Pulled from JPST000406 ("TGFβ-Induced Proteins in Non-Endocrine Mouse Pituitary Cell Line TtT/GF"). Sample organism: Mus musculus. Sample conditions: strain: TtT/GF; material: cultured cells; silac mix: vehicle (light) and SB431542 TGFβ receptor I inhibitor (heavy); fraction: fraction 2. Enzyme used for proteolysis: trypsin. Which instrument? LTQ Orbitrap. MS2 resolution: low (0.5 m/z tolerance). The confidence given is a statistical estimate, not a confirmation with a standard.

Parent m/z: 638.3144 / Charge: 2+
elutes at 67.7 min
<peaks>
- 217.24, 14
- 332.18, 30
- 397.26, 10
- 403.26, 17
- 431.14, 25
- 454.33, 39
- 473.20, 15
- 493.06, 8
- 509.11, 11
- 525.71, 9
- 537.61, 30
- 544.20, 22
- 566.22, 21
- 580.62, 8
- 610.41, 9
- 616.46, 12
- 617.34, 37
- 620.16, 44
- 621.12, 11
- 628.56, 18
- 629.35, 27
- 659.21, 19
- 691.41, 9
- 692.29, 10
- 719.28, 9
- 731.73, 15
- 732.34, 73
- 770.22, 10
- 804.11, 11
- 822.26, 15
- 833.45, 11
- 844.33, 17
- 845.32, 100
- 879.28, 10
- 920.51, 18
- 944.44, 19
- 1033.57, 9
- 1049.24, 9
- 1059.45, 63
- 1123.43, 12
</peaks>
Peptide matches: {"SEDVLDYGPFK[+6.0201]": "firm"}
Chemical formula: C52[13C]6H84N12O20; Theoretical neutral mass: 1274.6126 Da; Precursor mass error: +1.3 ppm; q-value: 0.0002; Source protein: Dolichyl-diphosphooligosaccharide--protein glycosyltransferase subunit 1 (Rpn1, Q91YQ5); Position in protein: 195-205; Species: Mus musculus; Neutral mass: 1274.614 Da; Residues the ladder does not order: S1-E2, P9-F10
Explained peaks: 845.32 [y7], 732.34 [y6], 1059.45 [y9], 454.33 [y4], 617.34 [y5], 332.18 [b3], 629.35 [prec-H2O++], 431.14 [b4], 544.20 [b5], 659.21 [b6], 944.44 [y8], 822.26 [b7], 473.20 [y8++], 1123.43 [b10], 397.26 [y3], 879.28 [b8]